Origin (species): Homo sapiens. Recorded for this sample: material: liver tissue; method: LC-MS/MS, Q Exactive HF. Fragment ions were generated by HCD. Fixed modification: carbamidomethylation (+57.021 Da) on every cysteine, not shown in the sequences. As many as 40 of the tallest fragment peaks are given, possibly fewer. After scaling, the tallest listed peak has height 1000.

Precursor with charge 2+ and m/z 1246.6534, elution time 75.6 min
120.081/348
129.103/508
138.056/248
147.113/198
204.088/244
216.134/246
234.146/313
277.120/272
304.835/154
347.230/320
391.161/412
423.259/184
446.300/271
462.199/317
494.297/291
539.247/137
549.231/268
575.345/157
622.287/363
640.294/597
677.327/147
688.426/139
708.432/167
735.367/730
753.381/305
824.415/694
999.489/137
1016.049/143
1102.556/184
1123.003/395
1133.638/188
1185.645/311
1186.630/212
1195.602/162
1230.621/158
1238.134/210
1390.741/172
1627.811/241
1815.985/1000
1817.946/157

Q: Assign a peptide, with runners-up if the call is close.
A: FENASKPQSIQESTGSIIEVLSK (99%)

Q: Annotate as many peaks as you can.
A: y1 = 147.113; y2 = 234.146; y3 = 347.230; y4 = 446.300; y5 = 575.345; y6 = 688.426; y11 = 1133.638; y13 = 1390.741; y17 = 1815.985; y19 2+ = 1016.049; b2 = 277.120; b3 = 391.161; b4 = 462.199; b5 = 549.231; b6 = 677.327; b10 = 1102.556; b11 = 1230.621; y1-H2O = 129.103; y2-H2O = 216.134; precursor-NH3 2+ = 1238.134; Imm-F = 120.081

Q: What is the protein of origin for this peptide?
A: Peroxisomal multifunctional enzyme type 2 (HSD17B4, P51659), residues 279 to 301.